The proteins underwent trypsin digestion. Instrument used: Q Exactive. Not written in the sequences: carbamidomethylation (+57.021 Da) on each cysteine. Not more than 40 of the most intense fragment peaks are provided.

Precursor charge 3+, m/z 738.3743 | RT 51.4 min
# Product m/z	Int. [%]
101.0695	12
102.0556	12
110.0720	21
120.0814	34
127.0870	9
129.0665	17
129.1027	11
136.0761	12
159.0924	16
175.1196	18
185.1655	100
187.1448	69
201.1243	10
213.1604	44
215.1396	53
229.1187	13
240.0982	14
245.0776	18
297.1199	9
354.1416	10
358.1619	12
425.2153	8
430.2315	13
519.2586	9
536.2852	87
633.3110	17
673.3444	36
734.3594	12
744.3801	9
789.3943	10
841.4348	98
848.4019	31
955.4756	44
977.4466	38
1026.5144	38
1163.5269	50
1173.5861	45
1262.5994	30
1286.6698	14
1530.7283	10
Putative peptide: IVEQGGVDELFANPAHPYTR
Confidence: confident
Modifications: none
Molecular formula: C99H149N27O31
Intensity explained: 61%
Protein match: Oligopeptide/dipeptide ABC transporter, ATP-binding protein domain (HMPREF9195_01269, A0AA87NT84)
Measured neutral mass: 2212.101 Da
Order taken from the database: I1-V2, E3-V7, D8-E9, P17-T19
Assignments: {"y1": 175.1196, "y4": 536.2852, "y5": 673.3444, "y6": 744.3801, "y7": 841.4348, "y8": 955.4756, "y9": 1026.5144, "y10": 1173.5861, "y11": 1286.6698, "y13": 1530.7283, "b2": 213.1604, "y4-NH3": 519.2586, "a2": 185.1655, "internal VE-CO": 201.1243, "internal VE": 229.1187, "internal DE": 245.0776, "internal DEL": 358.1619, "E immonium": 102.0556, "H immonium": 110.0720, "F immonium": 120.0814, "Y immonium": 136.0761}
Looks chimeric with: TIVWENTGAGSWR (2+), giving b2 215.1396, y6 633.3110, y7 734.3594, y8 848.4019, y9 977.4466, y10 1163.5269, y11 1262.5994